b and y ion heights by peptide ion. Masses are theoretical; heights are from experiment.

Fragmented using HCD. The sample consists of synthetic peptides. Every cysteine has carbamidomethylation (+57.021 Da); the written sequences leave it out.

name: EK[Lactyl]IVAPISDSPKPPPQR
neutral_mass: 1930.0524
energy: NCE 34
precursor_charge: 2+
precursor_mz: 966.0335
Mz: [175.119,330.166,400.230,443.250,497.283,542.318,594.336,613.356,659.859,695.378,819.484,906.516,1021.543,1108.575,1221.659,1318.711,1389.749,1488.817,1601.901]
int: [12,55,4,42,10,11,41,5,14,15,9,38,5,13,6,100,44,29,10]
ann: ["y1","b2","y3","b3","y4","b4","y5","b5","y12^2","y13^2","y7","y8","y9","y10","y11","y12","y13","y14","y15"]

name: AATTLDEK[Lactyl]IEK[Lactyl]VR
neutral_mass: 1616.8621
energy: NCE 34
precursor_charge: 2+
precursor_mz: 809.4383
Mz: [143.081,175.119,244.129,274.187,345.177,458.261,474.303,573.288,603.346,687.877,716.430,916.546,1045.589,1160.616,1273.700,1374.747,1475.795]
int: [11,33,8,11,5,3,18,1,35,1,38,42,39,100,37,18,4]
ann: ["b2","y1","b3","y2","b4","b5","y3","b6","y4","y10^2","y5","y6","y7","y8","y9","y10","y11"]

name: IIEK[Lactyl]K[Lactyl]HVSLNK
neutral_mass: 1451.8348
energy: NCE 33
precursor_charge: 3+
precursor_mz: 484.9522
Mz: [147.113,227.175,261.156,349.203,374.240,449.261,461.272,540.308,549.319,560.340,613.841,670.383,697.399,897.515,1079.609,1097.631,1226.674]
int: [100,38,94,10,22,26,98,7,49,43,69,85,72,69,7,26,9]
ann: ["y1","b2","y2","y6^2","y3","y7^2","y4","b8^2","y8^2","y5","y9^2","y10^2","y6","y7","b8","y8","y9"]

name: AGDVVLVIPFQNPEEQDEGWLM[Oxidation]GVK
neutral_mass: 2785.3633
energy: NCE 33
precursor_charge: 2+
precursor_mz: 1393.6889
Mz: [129.066,147.113,244.093,303.203,343.161,442.230,450.238,555.314,563.322,654.382,767.466,806.423,935.466,1010.459,1050.492,1178.551,1307.594,1533.689,1647.732]
int: [3,9,18,4,54,56,5,100,10,52,5,12,16,5,11,7,7,22,8]
ann: ["b2","y1","b3","y3","b4","b5","y4","b6","y5","b7","b8","y7","y8","y17^2","y9","y10","y11","y13","y14"]

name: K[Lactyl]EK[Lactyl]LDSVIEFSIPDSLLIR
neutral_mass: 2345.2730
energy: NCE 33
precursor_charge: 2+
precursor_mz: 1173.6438
Mz: [175.119,288.203,330.166,401.287,514.371,530.282,601.403,643.366,716.430,758.393,813.483,845.425,873.446,926.567,944.494,1013.599,1057.578,1160.667,1186.620,1289.710,1333.689,1402.794,1501.862,1588.895,1703.921,1817.005]
int: [17,6,31,8,4,84,63,13,2,14,100,6,1,20,7,39,2,45,2,56,1,67,14,23,26,12]
ann: ["y1","y2","b2","y3","y4","b3","y5","b4","y6","b5","y7","b6","b14^2","y8","b7","y9","b8","y10","b9","y11","b10","y12","y13","y14","y15","y16"]

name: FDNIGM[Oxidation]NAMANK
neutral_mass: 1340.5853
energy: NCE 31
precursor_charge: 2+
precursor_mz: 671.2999
Mz: [147.113,261.156,263.103,332.193,377.146,463.233,483.231,490.230,534.270,540.252,648.313,694.286,795.349,808.329,852.370,965.454,1079.497,1194.524]
int: [80,37,78,50,100,35,11,16,5,4,23,2,12,2,86,15,13,4]
ann: ["y1","y2","b2","y3","b3","y4","y9^2","b4","y5","y10^2","y6","b6","y7","b7","y8","y9","y10","y11"]

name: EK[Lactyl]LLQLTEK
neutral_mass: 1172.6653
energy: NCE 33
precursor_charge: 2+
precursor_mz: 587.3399
Mz: [147.113,276.155,330.166,377.203,422.761,443.250,490.287,522.819,556.334,618.346,684.393,731.430,844.514,1044.630]
int: [28,15,29,42,1,11,52,3,2,46,2,84,100,3]
ann: ["y1","y2","b2","y3","y7^2","b3","y4","y8^2","b4","y5","b5","y6","y7","y8"]

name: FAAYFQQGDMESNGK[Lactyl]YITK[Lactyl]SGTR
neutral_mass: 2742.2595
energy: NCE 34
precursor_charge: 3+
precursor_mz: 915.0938
Mz: [175.119,219.113,276.167,290.150,333.188,361.196,420.220,453.213,600.282,620.336,721.384,728.340,834.468,856.399,915.931,997.531,1028.447,1197.647,1254.669,1455.744,1584.786]
int: [37,24,4,23,18,3,47,8,6,28,100,5,72,6,10,99,8,16,14,5,4]
ann: ["y1","b2","y2","b3","y3","y6^2","y4","b4","b5","y5","y6","b6","y7","b7","y15^2","y8","b9","y9","y10","y12","y13"]